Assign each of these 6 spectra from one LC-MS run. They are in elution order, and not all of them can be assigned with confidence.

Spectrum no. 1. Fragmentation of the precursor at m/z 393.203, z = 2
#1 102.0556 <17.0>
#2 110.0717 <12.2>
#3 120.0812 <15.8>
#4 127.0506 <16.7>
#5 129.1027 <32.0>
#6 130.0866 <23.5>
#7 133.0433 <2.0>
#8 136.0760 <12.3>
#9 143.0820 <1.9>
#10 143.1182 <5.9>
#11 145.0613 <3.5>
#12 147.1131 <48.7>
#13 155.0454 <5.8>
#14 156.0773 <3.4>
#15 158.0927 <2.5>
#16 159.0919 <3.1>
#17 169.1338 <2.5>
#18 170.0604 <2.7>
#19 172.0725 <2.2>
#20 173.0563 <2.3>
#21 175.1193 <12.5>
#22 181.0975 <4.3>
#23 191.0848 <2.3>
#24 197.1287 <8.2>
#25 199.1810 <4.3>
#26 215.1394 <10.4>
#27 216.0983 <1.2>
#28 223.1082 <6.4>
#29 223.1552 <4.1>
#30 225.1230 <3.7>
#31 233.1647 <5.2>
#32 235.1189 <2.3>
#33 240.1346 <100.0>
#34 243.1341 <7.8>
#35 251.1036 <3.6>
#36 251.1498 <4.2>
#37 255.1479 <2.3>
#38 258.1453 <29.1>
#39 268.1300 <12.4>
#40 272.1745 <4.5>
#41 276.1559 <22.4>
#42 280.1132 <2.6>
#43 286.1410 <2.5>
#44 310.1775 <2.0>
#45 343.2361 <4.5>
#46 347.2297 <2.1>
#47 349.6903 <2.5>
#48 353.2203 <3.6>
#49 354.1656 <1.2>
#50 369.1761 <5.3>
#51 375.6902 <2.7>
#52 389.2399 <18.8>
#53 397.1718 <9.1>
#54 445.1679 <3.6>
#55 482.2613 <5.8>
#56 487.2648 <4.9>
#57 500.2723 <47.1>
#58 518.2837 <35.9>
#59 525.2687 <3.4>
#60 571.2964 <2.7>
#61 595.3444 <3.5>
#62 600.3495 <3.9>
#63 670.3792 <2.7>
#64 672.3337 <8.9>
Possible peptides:
1) DGLE[-18.0106]IEK - highly likely
Neutral mass: 784.391 Da
Marked peaks:
E immonium: 102.0556
y1-H2O: 129.1027
y1-NH3: 130.0866
a2: 145.0613
y1: 147.1131
b2-H2O: 155.0454
b2: 173.0563
a3: 258.1453
b3-H2O: 268.1300
y2: 276.1559
b3: 286.1410
int. E[-18.0106]IE: 354.1656
a4: 369.1761
y3: 389.2399
b4: 397.1718
y4-H2O: 482.2613
y4: 500.2723
y5-H2O: 595.3444
y6: 670.3792

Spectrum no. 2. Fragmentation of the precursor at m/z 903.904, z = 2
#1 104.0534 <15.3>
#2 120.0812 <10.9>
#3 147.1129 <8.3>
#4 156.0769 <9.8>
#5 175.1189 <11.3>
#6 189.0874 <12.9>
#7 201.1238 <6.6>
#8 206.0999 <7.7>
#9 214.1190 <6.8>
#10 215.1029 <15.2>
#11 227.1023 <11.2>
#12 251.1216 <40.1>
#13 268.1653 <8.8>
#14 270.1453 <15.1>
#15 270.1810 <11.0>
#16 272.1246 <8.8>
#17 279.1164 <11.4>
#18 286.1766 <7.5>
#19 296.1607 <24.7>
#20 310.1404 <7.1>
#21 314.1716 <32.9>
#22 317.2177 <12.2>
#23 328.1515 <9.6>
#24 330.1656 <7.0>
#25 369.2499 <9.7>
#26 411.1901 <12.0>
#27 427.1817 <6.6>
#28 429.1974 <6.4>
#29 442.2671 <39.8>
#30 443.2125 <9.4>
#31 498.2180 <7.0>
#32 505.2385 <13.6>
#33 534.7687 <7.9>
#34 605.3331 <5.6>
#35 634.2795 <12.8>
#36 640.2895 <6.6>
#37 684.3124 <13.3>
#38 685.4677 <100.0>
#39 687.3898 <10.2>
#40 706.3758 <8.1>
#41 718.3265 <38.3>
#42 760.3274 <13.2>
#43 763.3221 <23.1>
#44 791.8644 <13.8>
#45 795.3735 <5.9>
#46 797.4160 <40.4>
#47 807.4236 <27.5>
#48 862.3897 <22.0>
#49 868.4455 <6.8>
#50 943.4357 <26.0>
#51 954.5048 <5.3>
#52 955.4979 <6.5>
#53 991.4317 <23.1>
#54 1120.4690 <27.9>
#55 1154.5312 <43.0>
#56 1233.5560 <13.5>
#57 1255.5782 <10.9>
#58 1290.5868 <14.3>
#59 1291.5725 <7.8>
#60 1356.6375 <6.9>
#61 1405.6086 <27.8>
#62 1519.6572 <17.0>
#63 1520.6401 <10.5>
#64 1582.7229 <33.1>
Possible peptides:
1) STVNN[+0.9840]GLEEVEETNDR - highly likely
Neutral mass: 1805.793 Da
Marked peaks:
y1: 175.1189
b2: 189.0874
b3-H2O: 270.1453
int. GLEE: 429.1974
y4: 505.2385
y5: 634.2795
y13^2+: 760.3274
y6: 763.3221
y7: 862.3897
y8: 991.4317
y9: 1120.4690
y10: 1233.5560
y11: 1290.5868
y12: 1405.6086
y13: 1519.6572

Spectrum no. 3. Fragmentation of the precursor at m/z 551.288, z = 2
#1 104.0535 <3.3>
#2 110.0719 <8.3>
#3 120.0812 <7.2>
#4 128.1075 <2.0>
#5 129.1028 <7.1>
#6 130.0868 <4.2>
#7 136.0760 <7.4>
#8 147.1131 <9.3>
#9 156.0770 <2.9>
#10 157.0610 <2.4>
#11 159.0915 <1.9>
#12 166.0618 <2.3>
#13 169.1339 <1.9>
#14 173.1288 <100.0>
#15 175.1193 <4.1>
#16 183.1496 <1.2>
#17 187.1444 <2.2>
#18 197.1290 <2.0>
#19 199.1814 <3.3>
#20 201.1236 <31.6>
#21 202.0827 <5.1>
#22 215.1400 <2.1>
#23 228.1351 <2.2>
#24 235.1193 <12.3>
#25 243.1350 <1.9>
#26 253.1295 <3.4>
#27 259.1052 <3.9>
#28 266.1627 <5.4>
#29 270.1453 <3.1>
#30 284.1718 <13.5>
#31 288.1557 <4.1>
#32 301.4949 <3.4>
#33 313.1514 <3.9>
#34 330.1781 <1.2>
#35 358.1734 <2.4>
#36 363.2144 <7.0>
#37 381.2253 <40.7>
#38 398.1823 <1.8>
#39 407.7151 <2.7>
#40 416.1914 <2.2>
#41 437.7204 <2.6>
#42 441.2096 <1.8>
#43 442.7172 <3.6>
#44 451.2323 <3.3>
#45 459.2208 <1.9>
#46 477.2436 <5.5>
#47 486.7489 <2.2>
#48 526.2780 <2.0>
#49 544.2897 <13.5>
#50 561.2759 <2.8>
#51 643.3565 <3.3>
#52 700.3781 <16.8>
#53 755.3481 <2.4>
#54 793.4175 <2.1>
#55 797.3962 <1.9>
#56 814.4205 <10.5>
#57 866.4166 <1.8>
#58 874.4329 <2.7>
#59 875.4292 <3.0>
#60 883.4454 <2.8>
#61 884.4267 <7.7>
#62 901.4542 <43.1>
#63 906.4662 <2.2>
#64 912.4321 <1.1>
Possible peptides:
1) SLSNGVYPHK - almost certain
Neutral mass: 1100.561 Da
Marked peaks:
H immonium: 110.0719
y1-H2O: 129.1028
y1-NH3: 130.0868
Y immonium: 136.0760
y1: 147.1131
a2: 173.1288
b2: 201.1236
int. SN: 202.0827
int. PH: 235.1193
int. SNG: 259.1052
y2-H2O: 266.1627
b3-H2O: 270.1453
y2: 284.1718
b3: 288.1557
int. SNGV: 358.1734
y3-H2O: 363.2144
y3: 381.2253
int. YPH: 398.1823
y7^2+: 407.7151
b5-H2O: 441.2096
y8-NH3^2+: 442.7172
y8^2+: 451.2323
b5: 459.2208
y4-H2O: 526.2780
y4: 544.2897
y5: 643.3565
y6: 700.3781
y7-NH3: 797.3962
y7: 814.4205
y8-H2O: 883.4454
y8-NH3: 884.4267
y8: 901.4542

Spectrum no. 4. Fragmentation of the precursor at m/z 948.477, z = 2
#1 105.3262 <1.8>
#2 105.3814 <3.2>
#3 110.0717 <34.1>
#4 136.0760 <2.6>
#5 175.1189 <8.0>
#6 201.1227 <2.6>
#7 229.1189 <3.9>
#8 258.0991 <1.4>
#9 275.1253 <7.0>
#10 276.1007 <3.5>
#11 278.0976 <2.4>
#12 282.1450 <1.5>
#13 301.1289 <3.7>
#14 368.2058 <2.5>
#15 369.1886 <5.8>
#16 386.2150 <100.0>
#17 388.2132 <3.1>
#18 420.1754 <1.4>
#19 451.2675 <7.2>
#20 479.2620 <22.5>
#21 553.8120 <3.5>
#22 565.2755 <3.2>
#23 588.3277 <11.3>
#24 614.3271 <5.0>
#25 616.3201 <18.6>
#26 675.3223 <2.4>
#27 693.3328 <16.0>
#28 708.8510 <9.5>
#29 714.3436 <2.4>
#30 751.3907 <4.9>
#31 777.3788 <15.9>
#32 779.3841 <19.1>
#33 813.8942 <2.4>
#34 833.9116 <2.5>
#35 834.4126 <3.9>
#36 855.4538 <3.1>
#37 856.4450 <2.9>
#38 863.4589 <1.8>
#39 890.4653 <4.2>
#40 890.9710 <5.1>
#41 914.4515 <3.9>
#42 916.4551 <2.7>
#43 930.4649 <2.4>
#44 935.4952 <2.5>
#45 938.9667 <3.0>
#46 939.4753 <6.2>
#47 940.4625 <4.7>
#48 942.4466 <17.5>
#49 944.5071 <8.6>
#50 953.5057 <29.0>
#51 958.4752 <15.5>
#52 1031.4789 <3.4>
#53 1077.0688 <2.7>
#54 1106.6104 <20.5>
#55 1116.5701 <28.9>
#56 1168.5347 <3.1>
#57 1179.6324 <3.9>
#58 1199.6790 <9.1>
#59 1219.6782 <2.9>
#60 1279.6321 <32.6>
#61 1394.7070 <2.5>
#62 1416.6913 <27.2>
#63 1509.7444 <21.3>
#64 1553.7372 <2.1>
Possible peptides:
1) DLLHHYYPIEIDPNR selected as M+1 - almost certain
Neutral mass: 1894.939 Da (M+1 peak)
Marked peaks:
H immonium: 110.0717
Y immonium: 136.0760
y1: 175.1189
a2: 201.1227
b2: 229.1189
int. HH: 275.1253
int. HY: 301.1289
y3-H2O: 368.2058
y3-NH3: 369.1886
y3: 386.2150
a4: 451.2675
b4: 479.2620
a5: 588.3277
y5: 614.3271
b5: 616.3201
y11^2+: 708.8510
a6: 751.3907
y12^2+: 777.3788
b6: 779.3841
y7: 856.4450
y14^2+: 890.4653
y14^2+ M+1: 890.9710
a7: 914.4515
y8-H2O: 935.4952
p-H2O^2+: 938.9667
p-H2O^2+ M+1: 939.4753
b7: 942.4466
y8: 953.5057
y9: 1116.5701
y10: 1279.6321
b11: 1394.7070
y11: 1416.6913
b12: 1509.7444
y12: 1553.7372

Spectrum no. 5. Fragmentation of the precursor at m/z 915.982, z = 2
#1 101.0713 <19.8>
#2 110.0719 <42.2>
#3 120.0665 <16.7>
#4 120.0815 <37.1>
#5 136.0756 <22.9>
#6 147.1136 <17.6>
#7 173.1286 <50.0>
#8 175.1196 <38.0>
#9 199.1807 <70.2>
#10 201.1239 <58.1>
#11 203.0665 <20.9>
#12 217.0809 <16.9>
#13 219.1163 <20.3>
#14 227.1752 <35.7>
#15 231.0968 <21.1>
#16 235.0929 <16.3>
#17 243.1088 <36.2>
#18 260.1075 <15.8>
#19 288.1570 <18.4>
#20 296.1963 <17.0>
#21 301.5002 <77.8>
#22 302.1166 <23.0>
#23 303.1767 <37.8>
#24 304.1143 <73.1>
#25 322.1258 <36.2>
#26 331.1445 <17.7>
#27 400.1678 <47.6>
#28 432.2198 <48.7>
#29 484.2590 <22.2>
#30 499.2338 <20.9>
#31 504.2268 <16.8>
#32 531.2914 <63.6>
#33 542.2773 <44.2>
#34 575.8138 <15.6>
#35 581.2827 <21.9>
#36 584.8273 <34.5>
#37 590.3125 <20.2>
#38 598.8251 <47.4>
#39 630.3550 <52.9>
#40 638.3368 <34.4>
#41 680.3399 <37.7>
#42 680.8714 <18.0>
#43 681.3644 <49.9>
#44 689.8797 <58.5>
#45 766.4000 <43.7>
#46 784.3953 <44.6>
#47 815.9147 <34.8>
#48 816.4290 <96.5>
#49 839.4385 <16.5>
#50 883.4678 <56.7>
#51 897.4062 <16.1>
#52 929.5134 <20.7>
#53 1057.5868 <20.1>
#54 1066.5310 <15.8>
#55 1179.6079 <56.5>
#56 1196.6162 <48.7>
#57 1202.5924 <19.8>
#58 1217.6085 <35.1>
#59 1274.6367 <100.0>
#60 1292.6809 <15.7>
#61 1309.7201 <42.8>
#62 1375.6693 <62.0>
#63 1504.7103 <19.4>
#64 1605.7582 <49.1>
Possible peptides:
1) QNLNQVK[+57.0215]NSLLSLSDT - more likely than not
Neutral mass: 1829.949 Da
Marked peaks:
a1: 101.0713
y1: 120.0665
y2-H2O: 217.0809
y2: 235.0929
b2: 243.1088
int. SLS: 288.1570
y3-H2O: 304.1143
y3: 322.1258
y5-H2O: 504.2268
b9^2+: 542.2773
b10-NH3^2+: 590.3125
b10^2+: 598.8251
b6-NH3: 680.3399
y12^2+: 681.3644
b12-H2O^2+: 689.8797
b9-NH3: 1066.5310
b10-NH3: 1179.6079
b10: 1196.6162
b11-NH3: 1292.6809
b11: 1309.7201

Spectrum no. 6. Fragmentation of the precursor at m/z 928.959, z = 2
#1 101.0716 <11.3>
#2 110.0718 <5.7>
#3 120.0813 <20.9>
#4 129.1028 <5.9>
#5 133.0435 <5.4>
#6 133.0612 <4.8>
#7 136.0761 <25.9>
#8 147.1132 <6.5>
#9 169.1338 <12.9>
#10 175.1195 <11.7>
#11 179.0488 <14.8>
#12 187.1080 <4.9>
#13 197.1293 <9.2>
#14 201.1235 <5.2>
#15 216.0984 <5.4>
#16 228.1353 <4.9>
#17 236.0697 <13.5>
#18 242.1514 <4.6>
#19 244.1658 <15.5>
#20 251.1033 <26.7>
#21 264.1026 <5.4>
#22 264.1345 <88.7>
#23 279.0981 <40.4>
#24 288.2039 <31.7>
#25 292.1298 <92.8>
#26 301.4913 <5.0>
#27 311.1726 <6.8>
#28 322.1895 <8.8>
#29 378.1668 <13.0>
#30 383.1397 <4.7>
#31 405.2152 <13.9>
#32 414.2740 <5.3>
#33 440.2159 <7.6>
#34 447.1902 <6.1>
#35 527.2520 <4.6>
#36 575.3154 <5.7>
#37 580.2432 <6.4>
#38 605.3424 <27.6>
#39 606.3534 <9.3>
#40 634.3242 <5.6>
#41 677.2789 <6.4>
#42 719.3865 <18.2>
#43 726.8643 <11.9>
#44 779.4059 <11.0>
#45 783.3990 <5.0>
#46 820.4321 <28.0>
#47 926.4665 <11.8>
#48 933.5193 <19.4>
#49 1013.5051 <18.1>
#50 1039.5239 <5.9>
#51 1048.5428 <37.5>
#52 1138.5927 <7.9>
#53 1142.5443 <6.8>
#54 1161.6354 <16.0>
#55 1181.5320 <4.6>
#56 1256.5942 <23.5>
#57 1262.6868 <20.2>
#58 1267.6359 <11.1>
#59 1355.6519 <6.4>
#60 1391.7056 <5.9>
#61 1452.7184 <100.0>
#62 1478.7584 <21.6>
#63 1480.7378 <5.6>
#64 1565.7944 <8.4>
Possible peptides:
1) DYVSETLDLTNPSVFR selected as M+1 - almost certain
Neutral mass: 1855.903 Da (M+1 peak)
Marked peaks:
F immonium: 120.0813
Y immonium: 136.0761
y1: 175.1195
a2: 251.1033
b2: 279.0981
y2: 322.1895
b3: 378.1668
b4-H2O: 447.1902
y5: 605.3424
b6-H2O: 677.2789
y6: 719.3865
y7: 820.4321
y8: 933.5193
y9: 1048.5428
y10: 1161.6354
y11: 1262.6868
y12: 1391.7056
y13: 1478.7584

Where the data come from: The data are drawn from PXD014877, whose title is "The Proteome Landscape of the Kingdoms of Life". Sample details: organism: Gallus gallus; fraction: high-pH fraction 7. The enzyme used for digestion was trypsin. Instrument and fragmentation method: Q Exactive, HCD.